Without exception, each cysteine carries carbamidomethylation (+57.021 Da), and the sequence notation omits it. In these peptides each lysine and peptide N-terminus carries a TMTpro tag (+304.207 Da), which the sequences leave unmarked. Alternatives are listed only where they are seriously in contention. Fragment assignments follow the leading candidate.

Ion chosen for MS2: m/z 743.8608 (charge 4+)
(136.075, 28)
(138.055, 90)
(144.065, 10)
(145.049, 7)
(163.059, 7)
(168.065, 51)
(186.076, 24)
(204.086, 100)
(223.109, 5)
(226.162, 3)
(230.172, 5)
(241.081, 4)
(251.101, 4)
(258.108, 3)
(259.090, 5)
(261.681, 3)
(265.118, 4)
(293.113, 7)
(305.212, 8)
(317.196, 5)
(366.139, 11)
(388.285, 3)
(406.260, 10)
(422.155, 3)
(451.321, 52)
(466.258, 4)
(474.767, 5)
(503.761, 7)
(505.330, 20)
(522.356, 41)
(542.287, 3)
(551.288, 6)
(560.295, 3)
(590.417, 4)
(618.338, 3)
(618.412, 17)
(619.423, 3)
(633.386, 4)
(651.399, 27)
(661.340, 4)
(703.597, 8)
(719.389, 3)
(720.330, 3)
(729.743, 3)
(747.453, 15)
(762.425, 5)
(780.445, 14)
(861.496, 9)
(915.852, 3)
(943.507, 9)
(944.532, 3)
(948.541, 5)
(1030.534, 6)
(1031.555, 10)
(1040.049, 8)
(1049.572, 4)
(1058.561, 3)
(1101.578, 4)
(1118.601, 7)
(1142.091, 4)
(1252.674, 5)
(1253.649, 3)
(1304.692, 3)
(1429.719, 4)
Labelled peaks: no assignments
Possible peptides: none found

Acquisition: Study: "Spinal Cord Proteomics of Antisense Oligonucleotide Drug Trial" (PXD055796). Sample origin: Homo sapiens. Conditions of this sample: run type: fraction series; material: spinal cord tissue; extract: high-pH reversed-phase peptide fraction; fraction: 55. The peptides come from proteins digested with trypsin. Setup: Orbitrap Astral, HCD.